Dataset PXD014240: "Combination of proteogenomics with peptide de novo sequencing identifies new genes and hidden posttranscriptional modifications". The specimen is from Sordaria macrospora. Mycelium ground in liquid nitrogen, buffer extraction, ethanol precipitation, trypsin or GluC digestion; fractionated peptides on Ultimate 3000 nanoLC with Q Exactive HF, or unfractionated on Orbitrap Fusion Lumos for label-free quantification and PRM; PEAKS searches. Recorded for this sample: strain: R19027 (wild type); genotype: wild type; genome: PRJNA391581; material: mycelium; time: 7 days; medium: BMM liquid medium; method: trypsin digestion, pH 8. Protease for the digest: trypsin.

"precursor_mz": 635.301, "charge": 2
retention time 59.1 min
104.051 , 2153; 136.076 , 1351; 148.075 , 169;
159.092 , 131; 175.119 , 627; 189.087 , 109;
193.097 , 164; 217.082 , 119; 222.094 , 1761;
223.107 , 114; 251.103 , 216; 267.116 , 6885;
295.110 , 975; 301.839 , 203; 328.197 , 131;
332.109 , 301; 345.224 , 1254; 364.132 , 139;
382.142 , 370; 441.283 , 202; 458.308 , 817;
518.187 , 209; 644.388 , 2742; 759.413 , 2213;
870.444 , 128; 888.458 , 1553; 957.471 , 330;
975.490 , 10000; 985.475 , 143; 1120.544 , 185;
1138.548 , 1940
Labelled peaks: {"104.051": "immonium M", "136.076": "immonium Y", "159.092": "immonium W", "175.119": "y1", "189.087": "int. SE-CO", "217.082": "int. SE", "223.107": "int. YS-CO", "251.103": "int. YS", "267.116": "a2", "295.110": "b2", "328.197": "y3-NH3", "332.109": "int. SED", "345.224": "y3", "364.132": "b3-H2O", "382.142": "b3", "441.283": "y4-NH3", "458.308": "y4", "518.187": "int. SEDW", "644.388": "y5", "759.413": "y6", "870.444": "y7-H2O", "888.458": "y7", "957.471": "y8-H2O", "975.490": "y8", "1120.544": "y9-H2O", "1138.548": "y9"}
Proposed sequence: MYSEDWIGLR
Match confidence: confident, 99%
Modifications: none; Monoisotopic mass: 1268.5860 Da; Backbone bonds with an ion: 8 of 9; Source protein: Palmitoyl-protein thioesterase 1 (SMACR_06304, A0A8S8ZCV6); Taxon: Sordaria macrospora; Neutral mass: 1268.587 Da; Residues whose order the peaks leave open: G8-L9